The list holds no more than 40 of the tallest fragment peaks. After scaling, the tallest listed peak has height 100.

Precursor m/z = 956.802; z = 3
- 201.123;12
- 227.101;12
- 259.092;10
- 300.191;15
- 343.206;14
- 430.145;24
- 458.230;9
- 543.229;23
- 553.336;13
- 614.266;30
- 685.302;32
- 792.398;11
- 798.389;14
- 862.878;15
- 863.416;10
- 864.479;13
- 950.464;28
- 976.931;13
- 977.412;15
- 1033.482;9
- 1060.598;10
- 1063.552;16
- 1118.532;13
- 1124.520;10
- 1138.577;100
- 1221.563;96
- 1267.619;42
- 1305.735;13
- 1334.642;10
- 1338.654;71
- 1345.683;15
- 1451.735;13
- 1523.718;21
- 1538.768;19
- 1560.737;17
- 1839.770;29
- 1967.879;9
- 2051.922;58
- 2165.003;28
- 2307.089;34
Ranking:
1. VADALTNAVAHVDDMPNALSALSDLHAH 0.60
Labelled peaks:
| m/z | ion |
|---|---|
| 792.40 | y7+ |
| 950.46 | y9+ |
| 1063.55 | b11+ |
| 1345.68 | y13+ |
| 1523.72 | b15+ |

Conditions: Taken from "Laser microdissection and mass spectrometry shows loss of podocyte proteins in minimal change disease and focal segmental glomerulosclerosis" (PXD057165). The analysed material came from Homo sapiens. Conditions of this sample: material: kidney glomeruli (laser-microdissected, FFPE biopsy); clinical group: minimal change disease. Peptides were produced with trypsin as the protease. The measurements were made on Q Exactive.